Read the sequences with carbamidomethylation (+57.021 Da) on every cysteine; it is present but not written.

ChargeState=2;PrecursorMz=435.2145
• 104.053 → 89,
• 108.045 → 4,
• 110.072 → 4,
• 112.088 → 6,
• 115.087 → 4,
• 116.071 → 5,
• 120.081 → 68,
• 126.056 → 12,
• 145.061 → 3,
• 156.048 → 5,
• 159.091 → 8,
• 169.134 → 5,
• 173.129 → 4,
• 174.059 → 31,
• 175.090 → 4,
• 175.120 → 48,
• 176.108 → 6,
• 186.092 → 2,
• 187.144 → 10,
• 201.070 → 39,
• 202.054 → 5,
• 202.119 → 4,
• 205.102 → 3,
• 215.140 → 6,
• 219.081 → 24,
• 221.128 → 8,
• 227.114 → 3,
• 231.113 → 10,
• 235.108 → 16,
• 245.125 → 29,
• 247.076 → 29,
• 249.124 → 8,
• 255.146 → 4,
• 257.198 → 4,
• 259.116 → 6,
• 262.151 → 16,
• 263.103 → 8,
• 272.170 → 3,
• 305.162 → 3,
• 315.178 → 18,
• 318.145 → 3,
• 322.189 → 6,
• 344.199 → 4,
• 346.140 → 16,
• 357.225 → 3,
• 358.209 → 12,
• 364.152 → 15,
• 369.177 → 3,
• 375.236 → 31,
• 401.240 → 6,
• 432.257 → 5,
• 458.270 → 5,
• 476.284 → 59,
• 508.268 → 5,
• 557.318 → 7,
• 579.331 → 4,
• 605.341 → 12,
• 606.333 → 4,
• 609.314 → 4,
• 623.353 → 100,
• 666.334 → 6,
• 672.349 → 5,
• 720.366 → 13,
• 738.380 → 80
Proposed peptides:
- MDFTLSR, near certain, 99%
Modified residues: none | Formula: C37H60N10O12S | Share of listed intensity explained: 74% | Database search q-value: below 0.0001
Assignments: 623.35: y5 | 104.05: immonium M | 738.38: y6 | 120.08: immonium F | 476.28: y4 | 175.12: y1 | 375.24: y3 | 247.08: b2 | 245.13: y2-17 | 219.08: a2 | 235.11: internal DF-28 | 262.15: y2 | 346.14: internal DFT-18 | 364.15: internal DFT | 720.37: y6-18 | 605.34: y5-18 | 358.21: y3-17 | 187.14: internal TL-28 | 231.11: internal FT-18 | 221.13: internal FT-28 | 263.10: internal DF | 249.12: internal FT | 112.09: immonium R-17 | 215.14: internal TL | 458.27: y4-18 | 357.23: y3-18

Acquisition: Sample details: material: cell pellet. Enzyme used for proteolysis: trypsin. The data come from Q Exactive.